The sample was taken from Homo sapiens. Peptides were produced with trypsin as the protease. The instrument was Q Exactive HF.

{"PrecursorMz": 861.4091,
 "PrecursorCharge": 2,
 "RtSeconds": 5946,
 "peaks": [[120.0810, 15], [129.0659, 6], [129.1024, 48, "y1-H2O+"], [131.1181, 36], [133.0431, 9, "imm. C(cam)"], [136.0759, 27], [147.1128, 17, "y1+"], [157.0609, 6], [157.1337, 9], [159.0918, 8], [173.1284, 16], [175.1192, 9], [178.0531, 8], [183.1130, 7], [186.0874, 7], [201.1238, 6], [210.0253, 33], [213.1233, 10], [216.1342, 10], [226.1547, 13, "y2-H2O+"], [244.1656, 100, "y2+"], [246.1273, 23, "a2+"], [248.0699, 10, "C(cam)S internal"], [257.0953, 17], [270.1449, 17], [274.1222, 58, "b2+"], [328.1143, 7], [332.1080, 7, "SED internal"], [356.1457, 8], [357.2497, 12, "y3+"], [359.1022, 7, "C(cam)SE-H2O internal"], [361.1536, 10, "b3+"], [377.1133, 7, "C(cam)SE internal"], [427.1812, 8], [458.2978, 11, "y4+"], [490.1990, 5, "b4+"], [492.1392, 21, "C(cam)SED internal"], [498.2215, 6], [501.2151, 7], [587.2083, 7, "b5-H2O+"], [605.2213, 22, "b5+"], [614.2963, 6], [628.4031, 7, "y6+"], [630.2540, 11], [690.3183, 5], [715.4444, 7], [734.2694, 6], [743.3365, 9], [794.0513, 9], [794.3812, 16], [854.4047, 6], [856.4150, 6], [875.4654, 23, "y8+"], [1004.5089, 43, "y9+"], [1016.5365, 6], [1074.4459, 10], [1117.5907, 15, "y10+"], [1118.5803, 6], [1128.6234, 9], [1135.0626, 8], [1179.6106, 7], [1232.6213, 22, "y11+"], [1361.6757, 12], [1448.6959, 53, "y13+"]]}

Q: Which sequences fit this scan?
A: IC(cam)SEDIEC(cam)SGLTIPK (99%)

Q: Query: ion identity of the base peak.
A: The ion y2+ gives the peak at m/z 244.1656; it corresponds to the last 2 residues (PK), charge 1+.

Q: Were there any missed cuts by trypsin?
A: No site was missed.

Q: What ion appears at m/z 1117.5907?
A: That peak, m/z 1117.5907, is y10+: the last 10 residues (IECSGLTIPK), charge 1+.

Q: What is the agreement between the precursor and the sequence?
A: The calculated value is m/z 861.4079, and the resulting error is +1.4 ppm.